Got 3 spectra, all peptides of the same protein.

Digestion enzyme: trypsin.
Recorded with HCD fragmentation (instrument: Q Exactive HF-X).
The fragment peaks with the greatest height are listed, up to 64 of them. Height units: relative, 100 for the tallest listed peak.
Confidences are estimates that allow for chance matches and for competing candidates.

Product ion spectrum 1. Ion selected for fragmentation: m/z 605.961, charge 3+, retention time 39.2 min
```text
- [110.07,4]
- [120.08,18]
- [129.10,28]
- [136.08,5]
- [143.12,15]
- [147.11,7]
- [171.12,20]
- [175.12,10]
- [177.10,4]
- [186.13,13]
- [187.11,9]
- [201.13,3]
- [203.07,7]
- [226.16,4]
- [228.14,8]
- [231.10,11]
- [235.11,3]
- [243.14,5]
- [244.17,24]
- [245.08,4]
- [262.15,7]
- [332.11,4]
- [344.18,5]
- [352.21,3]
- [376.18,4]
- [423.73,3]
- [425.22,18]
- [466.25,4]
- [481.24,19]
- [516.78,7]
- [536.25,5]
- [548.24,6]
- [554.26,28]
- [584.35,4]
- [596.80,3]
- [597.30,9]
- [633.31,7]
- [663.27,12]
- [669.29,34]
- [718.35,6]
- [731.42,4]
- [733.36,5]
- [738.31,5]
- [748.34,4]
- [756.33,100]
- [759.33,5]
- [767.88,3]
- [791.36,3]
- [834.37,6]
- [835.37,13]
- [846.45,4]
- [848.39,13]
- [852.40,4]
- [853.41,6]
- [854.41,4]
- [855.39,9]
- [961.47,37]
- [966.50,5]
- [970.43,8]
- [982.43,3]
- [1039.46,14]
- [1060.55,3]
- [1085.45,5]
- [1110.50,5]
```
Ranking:
  IGKPTSFDDVSDEYSR 0.99
Interpreted peaks:
175.12	y1
262.15	y2
425.22	y3
554.26	y4
669.29	y5
756.33	y6
855.39	y7
970.43	y8
1085.45	y9
759.33	y13^2+
171.12	b2
584.35	b6
731.42	b7
846.45	b8
423.73	b8^2+
961.47	b9
481.24	b9^2+
1060.55	b10
536.25	y4-H2O
738.31	y6-H2O
143.12	a2
186.13	internal GK
187.11	internal VS
203.07	internal SD
226.16	internal KP
235.11	internal SF
245.08	internal DE
332.11	internal SDE
548.24	internal PTSFD
663.27	internal PTSFDD
120.08	Imm-F
136.08	Imm-Y

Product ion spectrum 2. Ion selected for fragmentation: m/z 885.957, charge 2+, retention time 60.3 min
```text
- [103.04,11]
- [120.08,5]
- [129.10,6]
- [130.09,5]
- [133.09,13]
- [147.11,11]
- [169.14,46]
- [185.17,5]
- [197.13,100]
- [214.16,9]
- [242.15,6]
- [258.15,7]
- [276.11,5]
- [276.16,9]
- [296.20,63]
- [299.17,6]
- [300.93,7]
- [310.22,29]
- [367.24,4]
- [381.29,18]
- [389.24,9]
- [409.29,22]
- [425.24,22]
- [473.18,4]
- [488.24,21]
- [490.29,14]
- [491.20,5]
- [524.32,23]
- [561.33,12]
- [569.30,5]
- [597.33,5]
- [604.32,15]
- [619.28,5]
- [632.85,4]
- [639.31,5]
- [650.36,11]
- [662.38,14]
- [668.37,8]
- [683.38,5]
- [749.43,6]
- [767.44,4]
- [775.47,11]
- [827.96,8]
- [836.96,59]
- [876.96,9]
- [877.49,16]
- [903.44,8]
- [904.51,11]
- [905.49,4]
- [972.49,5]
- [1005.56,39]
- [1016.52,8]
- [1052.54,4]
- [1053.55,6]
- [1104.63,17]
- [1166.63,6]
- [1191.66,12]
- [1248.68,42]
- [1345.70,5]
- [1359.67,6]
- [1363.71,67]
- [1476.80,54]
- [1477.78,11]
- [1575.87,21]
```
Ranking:
  QLGIDEVIANVMPEDK 0.85
  something else 0.15
Interpreted peaks:
147.11	y1
488.24	y4
619.28	y5
903.44	y8
1016.52	y9
1359.67	y12
242.15	b2
299.17	b3
129.10	y1-H2O
130.09	y1-NH3
639.31	b6-NH3
1363.71	b13-NH3
214.16	a2
876.96	p-H2O^2+
Looks chimeric with: VPVIDGSVTELTATLEK [z=2] - b2 197.13, y2 276.16, b3 296.20, y3 389.24, b4 409.29, y4 490.29, b5 524.32, y5 561.33, y6 662.38, b7 668.37, b8 767.44, y7 775.47, y8 904.51, y9 1005.56, y10 1104.63, y11 1191.66, y12 1248.68, y14 1476.80, y15 1575.87

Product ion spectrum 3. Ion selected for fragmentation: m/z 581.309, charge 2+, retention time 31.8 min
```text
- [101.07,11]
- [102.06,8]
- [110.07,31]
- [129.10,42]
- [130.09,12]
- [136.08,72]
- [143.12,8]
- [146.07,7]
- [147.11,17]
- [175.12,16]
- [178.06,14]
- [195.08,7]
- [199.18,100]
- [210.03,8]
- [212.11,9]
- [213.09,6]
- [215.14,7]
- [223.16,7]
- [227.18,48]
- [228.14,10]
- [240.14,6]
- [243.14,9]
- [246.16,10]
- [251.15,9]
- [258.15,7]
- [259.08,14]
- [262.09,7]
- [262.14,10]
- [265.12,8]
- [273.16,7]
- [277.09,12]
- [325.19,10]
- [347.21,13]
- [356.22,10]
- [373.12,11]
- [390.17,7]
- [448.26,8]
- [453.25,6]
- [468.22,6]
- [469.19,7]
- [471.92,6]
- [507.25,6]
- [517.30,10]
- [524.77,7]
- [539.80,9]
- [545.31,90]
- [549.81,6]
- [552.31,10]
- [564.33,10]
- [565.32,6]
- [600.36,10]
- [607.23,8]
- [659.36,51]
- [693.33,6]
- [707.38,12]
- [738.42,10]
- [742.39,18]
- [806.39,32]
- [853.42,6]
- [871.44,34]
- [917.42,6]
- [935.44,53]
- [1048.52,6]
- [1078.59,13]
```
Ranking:
  LLEM(+15.99)NPTTAR 0.99
Interpreted peaks:
175.12	y1
246.16	y2
347.21	y3
448.26	y4
545.31	y5
273.16	y5^2+
659.36	y6
806.39	y7
935.44	y8
468.22	y8^2+
1048.52	y9
524.77	y9^2+
227.18	b2
356.22	b3
742.39	y7-CH4SO
871.44	y8-CH4SO
917.42	y8-H2O
199.18	a2
212.11	internal NP
215.14	internal LE-CO
243.14	internal LE
259.08	internal EM(+15.99)-H2O
262.09	internal M(+15.99)N
277.09	internal EM(+15.99)
390.17	internal LEM(+15.99)
102.06	Imm-E

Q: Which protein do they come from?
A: Cadmium-translocating P-type ATPase (cadA, A0ABS7V426, Leuconostoc gelidum).

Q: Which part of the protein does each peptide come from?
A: LLEMNPTTAR (136-145), IGKPTSFDDVSDEYSR (420-435), QLGIDEVIANVMPEDK (501-516).

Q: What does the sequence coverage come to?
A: 42 of 645 residues (7%).